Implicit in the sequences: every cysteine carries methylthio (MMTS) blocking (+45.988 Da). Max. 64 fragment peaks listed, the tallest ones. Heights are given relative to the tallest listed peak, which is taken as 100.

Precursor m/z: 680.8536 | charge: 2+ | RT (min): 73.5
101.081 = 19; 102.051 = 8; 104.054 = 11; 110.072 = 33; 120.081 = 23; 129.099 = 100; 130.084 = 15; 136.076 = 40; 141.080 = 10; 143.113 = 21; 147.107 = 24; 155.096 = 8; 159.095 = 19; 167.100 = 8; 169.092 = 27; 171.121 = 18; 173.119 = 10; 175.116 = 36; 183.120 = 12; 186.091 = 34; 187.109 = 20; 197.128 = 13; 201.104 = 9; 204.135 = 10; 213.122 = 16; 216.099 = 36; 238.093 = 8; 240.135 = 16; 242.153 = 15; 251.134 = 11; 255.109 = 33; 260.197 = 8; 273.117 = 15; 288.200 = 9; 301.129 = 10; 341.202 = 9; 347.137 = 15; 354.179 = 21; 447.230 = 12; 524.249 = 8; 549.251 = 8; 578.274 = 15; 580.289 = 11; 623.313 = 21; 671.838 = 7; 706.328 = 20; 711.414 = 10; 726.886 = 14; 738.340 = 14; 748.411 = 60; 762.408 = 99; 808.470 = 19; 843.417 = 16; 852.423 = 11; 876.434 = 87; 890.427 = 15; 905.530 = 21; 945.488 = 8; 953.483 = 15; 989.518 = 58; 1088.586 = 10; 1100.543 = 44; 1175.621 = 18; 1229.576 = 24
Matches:
* GQSVIGLQMGTNR (very strong)
Modifications: none | Precursor error: -0.2 ppm | Bonds covered: 8 of 12 | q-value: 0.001 | Neutral mass: 1359.693 Da | Order taken from the database: G1-Q2, G6-L7, G10-N12
Marked peaks: immonium M at 104.054 | y1 at 175.116 | b3-H2O at 255.109 | b3 at 273.117 | b4-H2O at 354.179 | y4 at 447.230 | y5 at 578.274 | y6 at 706.328 | y8 at 876.434 | b10-H2O at 953.483 | y9 at 989.518 | y10 at 1088.586 | y11 at 1175.621

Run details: Sample from Gallus gallus. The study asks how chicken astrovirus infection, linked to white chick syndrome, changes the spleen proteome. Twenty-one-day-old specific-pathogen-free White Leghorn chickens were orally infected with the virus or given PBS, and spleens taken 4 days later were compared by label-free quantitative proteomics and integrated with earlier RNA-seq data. Sample details: strain: specific-pathogen-free White Leghorn; material: spleen; time: 4 days post-infection. Digestion of the proteins employed trypsin. The experiment used Q Exactive as its mass spectrometer.